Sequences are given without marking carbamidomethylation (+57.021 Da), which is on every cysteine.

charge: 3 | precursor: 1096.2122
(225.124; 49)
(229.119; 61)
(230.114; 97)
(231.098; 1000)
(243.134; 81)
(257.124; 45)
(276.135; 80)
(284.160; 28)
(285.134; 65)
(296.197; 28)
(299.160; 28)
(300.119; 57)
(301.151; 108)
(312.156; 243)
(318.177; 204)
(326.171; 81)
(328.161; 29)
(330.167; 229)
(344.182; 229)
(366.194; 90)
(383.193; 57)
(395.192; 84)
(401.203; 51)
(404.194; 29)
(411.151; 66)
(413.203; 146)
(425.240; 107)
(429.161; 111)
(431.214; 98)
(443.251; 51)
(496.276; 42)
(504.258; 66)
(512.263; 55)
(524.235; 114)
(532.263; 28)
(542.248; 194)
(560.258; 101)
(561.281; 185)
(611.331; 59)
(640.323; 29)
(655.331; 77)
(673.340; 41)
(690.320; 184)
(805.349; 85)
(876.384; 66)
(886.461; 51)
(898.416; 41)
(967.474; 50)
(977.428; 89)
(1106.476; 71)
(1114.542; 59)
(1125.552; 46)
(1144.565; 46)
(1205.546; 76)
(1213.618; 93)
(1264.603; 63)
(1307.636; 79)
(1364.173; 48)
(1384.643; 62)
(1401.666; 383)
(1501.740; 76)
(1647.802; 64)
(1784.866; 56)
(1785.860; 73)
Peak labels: internal EL-H2O (225.124) | internal VE (229.119) | b2 (231.098) | internal EL (243.134) | internal QQ (257.124) | internal QF (276.135) | internal HF (285.134) | internal VPV (296.197) | y3-NH3 (301.151) | internal ELS-H2O (312.156) | y3 (318.177) | b3-H2O (326.171) | internal AQQ (328.161) | internal ELS (330.167) | b3 (344.182) | internal SEIA (401.203) | internal QQF (404.194) | b4-H2O (413.203) | internal PVVE (425.240) | b4 (431.214) | internal LSEI (443.251) | y4 (504.258) | internal NIHF (512.263) | a5 (532.263) | b5-H2O (542.248) | b5 (560.258) | y5 (561.281) | b6-H2O (655.331) | b6 (673.340) | y6 (690.320) | y7 (805.349) | y8 (876.384) | y9 (977.428) | y10 (1106.476) | y11 (1205.546) | y23 2+ (1307.636) | y24 2+ (1364.173) | y13-NH3 (1384.643) | y13 (1401.666) | y15 (1647.802) | y16 (1784.866) | y16 isotope (1785.860)
Assignment: TELSEIAQQFQNIHFVPVVETADEGWNGK (very high)
Chemical formula: C147H220N38O48
Calculated mass: 3285.5942 Da
Error: +6.2 ppm
Matched intensity: 79%
Bond coverage: 17 of 28
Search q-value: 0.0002
Order not fixed by the main ion series: T1-E2, A7-I13, F15-V16, P17-V18, N27-K29

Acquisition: The sample derives from Vibrio anguillarum. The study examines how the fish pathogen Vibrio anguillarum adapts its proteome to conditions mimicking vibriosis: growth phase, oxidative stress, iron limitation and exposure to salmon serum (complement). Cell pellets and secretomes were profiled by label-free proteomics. Digestion enzyme: trypsin. For these measurements the instrument was Q Exactive and fragmentation was done by HCD.